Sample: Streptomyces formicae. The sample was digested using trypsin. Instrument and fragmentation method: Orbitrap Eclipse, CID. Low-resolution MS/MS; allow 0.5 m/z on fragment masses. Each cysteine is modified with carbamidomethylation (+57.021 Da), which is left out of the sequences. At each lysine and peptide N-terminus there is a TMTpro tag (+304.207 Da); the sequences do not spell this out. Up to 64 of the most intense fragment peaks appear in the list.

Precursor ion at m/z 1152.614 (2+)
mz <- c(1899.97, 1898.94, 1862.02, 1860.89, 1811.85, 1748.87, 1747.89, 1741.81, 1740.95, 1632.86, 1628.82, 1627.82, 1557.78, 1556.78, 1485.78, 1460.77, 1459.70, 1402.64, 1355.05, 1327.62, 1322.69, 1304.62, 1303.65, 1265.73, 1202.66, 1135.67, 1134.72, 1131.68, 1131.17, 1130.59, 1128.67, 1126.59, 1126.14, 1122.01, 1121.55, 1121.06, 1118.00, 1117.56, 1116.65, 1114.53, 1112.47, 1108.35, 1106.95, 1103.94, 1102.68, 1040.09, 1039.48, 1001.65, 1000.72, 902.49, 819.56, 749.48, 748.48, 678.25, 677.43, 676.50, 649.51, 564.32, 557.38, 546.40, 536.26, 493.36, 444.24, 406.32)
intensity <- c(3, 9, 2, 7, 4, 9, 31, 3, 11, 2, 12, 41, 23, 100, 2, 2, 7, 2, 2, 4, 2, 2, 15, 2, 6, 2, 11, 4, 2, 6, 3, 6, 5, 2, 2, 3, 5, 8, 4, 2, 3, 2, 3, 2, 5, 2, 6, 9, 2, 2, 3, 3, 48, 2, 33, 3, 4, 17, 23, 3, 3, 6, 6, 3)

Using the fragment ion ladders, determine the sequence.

A precursor at m/z 1152.614 with charge 2+ means a neutral mass of 2303.213 Da.

The y-ion series, read from the C-terminus, with a start of 19.018 (water plus a proton):
y? 444.24: +425.22 = an unassigned stretch
y? 557.38: +113.14 = L/I
y? 819.56: +262.18 = a mass that would fit D + F, or D + M(+15.99), or M + M, or V + Y
y? 1039.48: +219.92 = a mass that would fit G + Y
y? 1202.66: +163.18 = Y
y? 1303.65: +100.99 = T
y? 1402.64: +98.99 = V
y? 1459.70: +57.06 = G
y? 1556.78: +97.08 = P
y? 1627.82: +71.04 = A
y? 1740.95: +113.13 = L/I
y? 1811.85: +70.90 = A
y? 1898.94: +87.09 = S
Interval from the last y ion to the full peptide (MH+): 405.28 = T with the terminal +304.21

b-ion ladder, read starting at the N-terminus, from a single proton (1.007):
b1 406.32: +405.31 = T with the terminal +304.21
b2 493.36: +87.04 = S
b3 564.32: +70.96 = A
b4 677.43: +113.11 = L/I
b5 748.48: +71.05 = A
b7 902.49: +154.01 = a mass that would fit G + P
b8 1001.65: +99.16 = V
b9 1102.68: +101.03 = T
b10 1265.73: +163.05 = Y
b11 1322.69: +56.96 = G
b12 1485.78: +163.09 = Y
b13 1632.86: +147.08 = F
b14 1747.89: +115.03 = D
b15 1860.89: +113.00 = L/I
Taking water and the last b ion from MH+ leaves 425.32 = an unassigned stretch

From these steps alone: TSALAPGVTYGYFDL[gap 425.22]. Each L may be isoleucine.

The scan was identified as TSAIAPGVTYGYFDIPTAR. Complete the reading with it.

- PTAR: calculated 425.239, observed 425.22
Peptide mass: 2303.212 Da (calculated).

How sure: 0.99
Ions assigned:
b1	406.32
y4	444.24
b2	493.36
a3	536.26
b3-H2O	546.40
y5	557.38
b3	564.32
a4	649.51
b4	677.43
b4 M+1	678.25
b5	748.48
b5 M+1	749.48
y7	819.56
b7	902.49
b8	1001.65
y9	1039.48
b9	1102.68
y10	1202.66
b10	1265.73
y11	1303.65
b11	1322.69
y12	1402.64
y13	1459.70
y13 M+1	1460.77
b12	1485.78
y14	1556.78
y14 M+1	1557.78
y15	1627.82
y15 M+1	1628.82
b13	1632.86
y16	1740.95
y16 M+1	1741.81
b14	1747.89
b14 M+1	1748.87
y17	1811.85
b15	1860.89
b15 M+1	1862.02
y18	1898.94
y18 M+1	1899.97